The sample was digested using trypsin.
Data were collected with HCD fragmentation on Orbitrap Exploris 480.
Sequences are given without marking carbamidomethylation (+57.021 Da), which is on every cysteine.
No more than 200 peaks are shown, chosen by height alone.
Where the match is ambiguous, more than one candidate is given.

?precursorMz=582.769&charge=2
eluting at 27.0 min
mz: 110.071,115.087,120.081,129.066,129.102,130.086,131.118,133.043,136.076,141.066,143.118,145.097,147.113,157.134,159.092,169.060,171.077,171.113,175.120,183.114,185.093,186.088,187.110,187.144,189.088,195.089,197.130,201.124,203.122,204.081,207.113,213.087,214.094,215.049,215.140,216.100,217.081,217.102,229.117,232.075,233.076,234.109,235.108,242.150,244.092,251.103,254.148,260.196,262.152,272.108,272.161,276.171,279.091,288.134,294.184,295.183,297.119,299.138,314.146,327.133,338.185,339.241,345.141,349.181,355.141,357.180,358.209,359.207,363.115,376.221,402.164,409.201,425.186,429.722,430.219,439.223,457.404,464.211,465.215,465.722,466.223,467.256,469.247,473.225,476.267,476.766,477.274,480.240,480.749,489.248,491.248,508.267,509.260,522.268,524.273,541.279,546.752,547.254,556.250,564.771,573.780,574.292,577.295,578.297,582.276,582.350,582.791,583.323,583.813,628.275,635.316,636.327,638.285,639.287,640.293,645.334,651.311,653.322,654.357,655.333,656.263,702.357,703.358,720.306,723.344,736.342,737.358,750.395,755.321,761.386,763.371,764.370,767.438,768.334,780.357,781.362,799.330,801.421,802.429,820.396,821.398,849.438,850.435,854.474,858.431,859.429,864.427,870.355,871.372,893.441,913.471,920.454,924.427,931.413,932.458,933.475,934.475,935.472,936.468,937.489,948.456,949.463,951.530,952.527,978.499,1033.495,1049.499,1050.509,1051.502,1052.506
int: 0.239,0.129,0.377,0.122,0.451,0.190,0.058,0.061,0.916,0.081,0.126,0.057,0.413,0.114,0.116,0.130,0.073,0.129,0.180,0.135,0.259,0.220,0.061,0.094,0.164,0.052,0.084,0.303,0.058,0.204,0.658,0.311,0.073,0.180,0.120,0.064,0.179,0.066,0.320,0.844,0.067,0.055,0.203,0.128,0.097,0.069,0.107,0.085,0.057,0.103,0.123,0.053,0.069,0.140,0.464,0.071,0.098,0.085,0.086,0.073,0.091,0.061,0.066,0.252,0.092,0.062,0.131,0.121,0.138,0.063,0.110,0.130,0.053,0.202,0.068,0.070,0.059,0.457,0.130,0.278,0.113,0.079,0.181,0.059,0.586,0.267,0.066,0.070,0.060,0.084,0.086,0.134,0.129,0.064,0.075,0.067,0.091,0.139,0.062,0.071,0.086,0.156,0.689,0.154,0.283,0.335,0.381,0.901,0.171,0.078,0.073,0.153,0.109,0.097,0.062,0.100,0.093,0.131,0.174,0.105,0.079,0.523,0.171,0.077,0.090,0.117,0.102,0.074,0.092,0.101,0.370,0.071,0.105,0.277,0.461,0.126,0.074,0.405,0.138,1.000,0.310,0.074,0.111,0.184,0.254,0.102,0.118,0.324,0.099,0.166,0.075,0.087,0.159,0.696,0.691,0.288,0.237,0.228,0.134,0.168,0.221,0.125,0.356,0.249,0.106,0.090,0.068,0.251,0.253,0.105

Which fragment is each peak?
175.12 is y1, 262.15 is y2, 349.18 is y3, 464.21 is y4, 577.30 is y5, 763.37 is y6, 820.40 is y7, 948.46 is y8, 217.08 is b2, 345.14 is b3, 402.16 is b4, 465.72 is y8-H2O++, 327.13 is b3-H2O, 799.33 is b7-NH3, 189.09 is a2, 159.09 is imm W, 465.22 is y4 13C, 466.22 is y8-H2O++ 13C, 578.30 is y5 13C, 764.37 is y6 13C, 821.40 is y7 13C, 949.46 is y8 13C

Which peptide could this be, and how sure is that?
TN[Deamidated]QGWLDSSR
How sure: fairly high
Apparently also in the isolation window: ACMVGHVDFK, 2+, precursor 582.27. Ions: 147.11 is y1, 232.08 is b2, 294.18 is y2, 363.12 is b3, 645.33 is y5, 656.26 is b6, 702.36 is y6, 801.42 is y7, 870.36 is b8